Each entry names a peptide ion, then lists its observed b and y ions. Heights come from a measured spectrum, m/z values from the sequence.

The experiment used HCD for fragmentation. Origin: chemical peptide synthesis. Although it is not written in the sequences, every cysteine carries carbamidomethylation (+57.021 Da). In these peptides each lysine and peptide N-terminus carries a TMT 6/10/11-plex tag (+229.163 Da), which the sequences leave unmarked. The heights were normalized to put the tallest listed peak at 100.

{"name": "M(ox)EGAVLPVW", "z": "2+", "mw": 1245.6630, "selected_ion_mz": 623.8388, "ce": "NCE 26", "m_z": [205.0972,304.1656,401.2183,514.3024,634.3068,733.3752,846.4592,1042.5804], "rel_int": [13,4,31,4,6,40,100,22], "label": ["y1+","y2+","y3+","y4+","b4+","b5+","b6+","b8+"]}

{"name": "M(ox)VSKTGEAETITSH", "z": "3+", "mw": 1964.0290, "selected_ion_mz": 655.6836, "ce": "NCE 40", "m_z": [156.0768,243.1088,344.1565,377.2056,457.2405,460.7856,476.2740,539.8202,604.3415,639.8600,701.8724,704.3813,745.3884,754.9052,811.4472,861.9711,944.4319], "rel_int": [100,37,15,3,2,2,2,2,13,7,4,22,2,13,3,2,2], "label": ["y1+","y2+","y3+","b1+","y4+","b4++","b2+","b6++","b7++","b8++","y11++","b9++","y12++","b10++","b11++","b12++","y9+"]}

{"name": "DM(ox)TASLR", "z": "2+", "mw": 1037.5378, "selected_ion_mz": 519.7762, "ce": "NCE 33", "m_z": [175.1190,288.2030,345.1971,375.2350,446.2722,492.2325,547.3198,593.2802,664.3173,694.3552,751.3494,864.4334], "rel_int": [100,6,37,5,31,4,11,6,9,8,16,9], "label": ["y1+","y2+","b1+","y3+","y4+","b2+","y5+","b3+","b4+","y6+","b5+","b6+"]}